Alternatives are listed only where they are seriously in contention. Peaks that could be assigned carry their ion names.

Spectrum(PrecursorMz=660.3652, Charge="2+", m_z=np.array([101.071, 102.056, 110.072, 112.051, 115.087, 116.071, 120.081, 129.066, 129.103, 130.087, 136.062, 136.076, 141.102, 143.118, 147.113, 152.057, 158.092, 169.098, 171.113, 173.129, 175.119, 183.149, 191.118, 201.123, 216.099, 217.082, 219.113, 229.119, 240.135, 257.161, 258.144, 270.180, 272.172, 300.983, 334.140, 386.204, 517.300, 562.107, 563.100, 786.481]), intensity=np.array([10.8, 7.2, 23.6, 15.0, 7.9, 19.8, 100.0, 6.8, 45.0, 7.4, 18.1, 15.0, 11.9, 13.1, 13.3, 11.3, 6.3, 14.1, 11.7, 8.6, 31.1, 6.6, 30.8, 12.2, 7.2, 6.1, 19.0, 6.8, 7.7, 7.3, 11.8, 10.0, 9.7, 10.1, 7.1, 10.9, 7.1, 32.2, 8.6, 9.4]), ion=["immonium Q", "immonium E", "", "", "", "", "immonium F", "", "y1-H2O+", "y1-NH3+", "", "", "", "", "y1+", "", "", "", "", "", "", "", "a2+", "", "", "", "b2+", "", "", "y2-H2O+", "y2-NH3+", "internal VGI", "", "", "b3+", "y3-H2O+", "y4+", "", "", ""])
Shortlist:
- FADTVGIVLEQK (fairly high)
PTMs: none
Precursor error: +2.0 ppm
Intensity explained: 46%
Bonds covered: 4 of 11
Protein match: 3-hydroxyanthranilate 3,4-dioxygenase (bna1, Q7SDX3)
Residues: 97-108
Precursor neutral mass: 1318.716 Da

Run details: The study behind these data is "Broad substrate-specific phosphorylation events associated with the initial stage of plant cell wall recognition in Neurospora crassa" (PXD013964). The material is from Neurospora crassa. The proteins underwent trypsin digestion. Spectrometer: Q Exactive.